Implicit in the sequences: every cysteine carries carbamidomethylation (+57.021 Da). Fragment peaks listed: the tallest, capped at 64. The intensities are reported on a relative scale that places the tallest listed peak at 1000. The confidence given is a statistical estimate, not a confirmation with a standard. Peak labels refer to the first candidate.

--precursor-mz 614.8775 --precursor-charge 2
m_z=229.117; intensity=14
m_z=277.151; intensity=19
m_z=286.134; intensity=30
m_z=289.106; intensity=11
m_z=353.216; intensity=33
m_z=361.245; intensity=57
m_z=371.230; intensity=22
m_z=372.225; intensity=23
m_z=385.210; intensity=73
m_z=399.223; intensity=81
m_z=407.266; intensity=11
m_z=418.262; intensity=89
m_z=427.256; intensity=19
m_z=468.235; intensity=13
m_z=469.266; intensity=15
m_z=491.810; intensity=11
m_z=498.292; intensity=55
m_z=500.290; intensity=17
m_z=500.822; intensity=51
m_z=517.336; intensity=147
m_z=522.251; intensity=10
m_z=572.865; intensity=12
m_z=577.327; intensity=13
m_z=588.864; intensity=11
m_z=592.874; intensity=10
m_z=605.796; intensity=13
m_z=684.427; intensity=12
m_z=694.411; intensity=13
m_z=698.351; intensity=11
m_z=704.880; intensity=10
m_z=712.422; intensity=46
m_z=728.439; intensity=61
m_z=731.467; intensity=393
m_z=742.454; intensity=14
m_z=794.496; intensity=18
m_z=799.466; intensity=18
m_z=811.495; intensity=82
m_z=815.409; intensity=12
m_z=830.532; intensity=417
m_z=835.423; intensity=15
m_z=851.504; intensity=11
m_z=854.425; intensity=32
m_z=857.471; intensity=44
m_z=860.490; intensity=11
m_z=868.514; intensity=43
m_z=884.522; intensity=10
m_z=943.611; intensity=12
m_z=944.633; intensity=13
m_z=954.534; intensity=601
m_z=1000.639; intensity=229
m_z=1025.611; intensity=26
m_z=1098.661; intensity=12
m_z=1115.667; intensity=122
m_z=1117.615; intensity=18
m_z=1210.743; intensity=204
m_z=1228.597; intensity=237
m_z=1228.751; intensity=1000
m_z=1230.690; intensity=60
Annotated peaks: b2 229.12, y3 361.25, a4 371.23, internal-DGLV 385.21, b4 399.22, y4 418.26, b5 498.29, y9^2 500.82, y5 517.34, a6 684.43, b6-H2O 694.41, b6 712.42, y6 731.47, b7 811.50, y7 830.53, b8 868.51, y8 943.61, y9 1000.64, y10 1115.67, precursor 1228.75
Proposed peptides:
* IDGLVK[+86.0368]VGTLK - 0.90
Modifications: hydroxyisobutyrylation on K6
Molecular formula: C56H101N13O17
Error: -2.8 ppm
Backbone bonds with an ion: 8 of 10
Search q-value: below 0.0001
From protein: Unconventional myosin-VI (Myo6, Q64331)
Protein positions: 837-847
Stretches of unproven order: T9-K11

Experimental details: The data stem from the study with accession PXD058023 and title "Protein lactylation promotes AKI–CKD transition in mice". Sample organism: Mus musculus. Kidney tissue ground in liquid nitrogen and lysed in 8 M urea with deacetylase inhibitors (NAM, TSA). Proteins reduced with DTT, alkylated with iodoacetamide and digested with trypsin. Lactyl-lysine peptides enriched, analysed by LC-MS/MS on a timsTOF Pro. Sample conditions: material: kidney. Proteolysis: trypsin. Recorded on timsTOF Pro. Processing: isotope clusters collapsed and converted to charge 1; other peaks left as measured.